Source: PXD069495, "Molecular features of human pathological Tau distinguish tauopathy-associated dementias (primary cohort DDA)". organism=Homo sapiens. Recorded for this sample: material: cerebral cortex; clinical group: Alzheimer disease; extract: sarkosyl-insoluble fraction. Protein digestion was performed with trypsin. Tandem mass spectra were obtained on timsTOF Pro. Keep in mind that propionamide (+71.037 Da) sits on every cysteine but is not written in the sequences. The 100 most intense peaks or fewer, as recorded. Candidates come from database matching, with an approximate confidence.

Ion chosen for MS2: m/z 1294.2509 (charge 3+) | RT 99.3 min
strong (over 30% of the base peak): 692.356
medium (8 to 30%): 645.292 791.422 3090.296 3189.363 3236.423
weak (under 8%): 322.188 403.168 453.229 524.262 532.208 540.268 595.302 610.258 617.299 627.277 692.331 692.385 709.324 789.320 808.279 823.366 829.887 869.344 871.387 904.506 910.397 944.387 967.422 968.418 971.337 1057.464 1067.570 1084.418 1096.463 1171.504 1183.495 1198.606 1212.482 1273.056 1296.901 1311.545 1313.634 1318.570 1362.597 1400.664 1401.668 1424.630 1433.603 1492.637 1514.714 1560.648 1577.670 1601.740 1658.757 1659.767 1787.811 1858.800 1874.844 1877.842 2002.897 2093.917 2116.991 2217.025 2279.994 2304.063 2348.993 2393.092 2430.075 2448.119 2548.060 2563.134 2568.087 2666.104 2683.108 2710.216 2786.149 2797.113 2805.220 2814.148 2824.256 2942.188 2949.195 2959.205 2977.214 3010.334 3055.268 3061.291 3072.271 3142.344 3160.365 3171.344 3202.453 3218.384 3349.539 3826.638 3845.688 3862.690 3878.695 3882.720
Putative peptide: CVEELPEWNFDGSSTLQSEGSNSDMYLVPAAMFR, firm, 99%
Mods: only the fixed ones | Elemental formula: C168H250N42O58S3 | Calculated mass: 3879.7066 Da | Backbone bonds with an ion: 27 of 33 | Protein: Glutamine synthetase (GLUL, P15104) | Position in protein: 53-86
Peaks accounted for:
- y2, 322.188
- b3, 403.168
- y3, 453.229
- y4, 524.262
- b4, 532.208
- y5, 595.302
- a5, 617.299
- b5-H2O, 627.277
- b5, 645.292
- y12-NH3^2, 692.331
- y6, 692.356
- PEWNFD internal, 789.320
- y7, 791.422
- y15^2, 829.887
- b7, 871.387
- y8, 904.506
- b8, 1057.464
- y9, 1067.570
- b9, 1171.504
- y10, 1198.606
- y11, 1313.634
- b10, 1318.570
- y12, 1400.664
- y12 iso1, 1401.668
- b11, 1433.603
- y13, 1514.714
- b13, 1577.670
- y14, 1601.740
- y15, 1658.757
- y16, 1787.811
- y17, 1874.844
- y18, 2002.897
- b18, 2093.917
- y20, 2217.025
- b20, 2279.994
- y21, 2304.063
- b21-H2O, 2348.993
- y23, 2448.119
- y24, 2563.134
- b23, 2568.087
- b24-NH3, 2666.104
- b24, 2683.108
- y25, 2710.216
- a25, 2786.149
- b25-NH3, 2797.113
- b25, 2814.148
- y26, 2824.256
- b26-H2O, 2959.205
- b26, 2977.214
- y27, 3010.334
- b27-H2O, 3072.271
- b27, 3090.296
- b28-H2O, 3171.344
- b28, 3189.363
- y29, 3236.423
- y30, 3349.539